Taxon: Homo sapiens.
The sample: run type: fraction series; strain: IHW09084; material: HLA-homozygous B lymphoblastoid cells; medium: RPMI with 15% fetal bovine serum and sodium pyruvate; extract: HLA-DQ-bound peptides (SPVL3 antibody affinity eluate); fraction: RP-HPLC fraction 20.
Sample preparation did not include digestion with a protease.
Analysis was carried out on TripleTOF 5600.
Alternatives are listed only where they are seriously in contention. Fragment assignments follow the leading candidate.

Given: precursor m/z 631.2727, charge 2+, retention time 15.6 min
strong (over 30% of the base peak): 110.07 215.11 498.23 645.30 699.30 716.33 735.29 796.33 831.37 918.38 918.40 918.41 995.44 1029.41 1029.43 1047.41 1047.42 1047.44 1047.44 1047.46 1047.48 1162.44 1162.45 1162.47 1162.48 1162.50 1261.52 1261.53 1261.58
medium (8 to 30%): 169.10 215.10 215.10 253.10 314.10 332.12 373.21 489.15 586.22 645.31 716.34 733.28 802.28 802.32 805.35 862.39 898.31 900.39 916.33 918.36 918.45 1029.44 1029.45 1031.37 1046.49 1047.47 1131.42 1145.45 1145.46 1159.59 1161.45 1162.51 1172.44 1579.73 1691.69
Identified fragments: 1047.44 y9 | 1162.47 y10 | 498.23 y4 | 1029.43 y9-H2O | 1261.53 precursor | 831.37 y7 | 918.40 y8 | 645.30 y5 | 110.07 imm(H) | 716.34 y6 | 900.39 y8-H2O | 1145.45 y10-NH3 | 215.10 b2
Match: VDESDAFHDNL (99%)
Modified residues: none
Formula: C53H76N14O22
Calculated monoisotopic mass: 1260.5259 Da
Precursor error: +3.9 ppm
Intensity explained: 23%
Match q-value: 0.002
Protein: Serglycin (SRGN, P10124)
Residues: 123-133
Taxon: Homo sapiens
Measured neutral mass: 1260.531 Da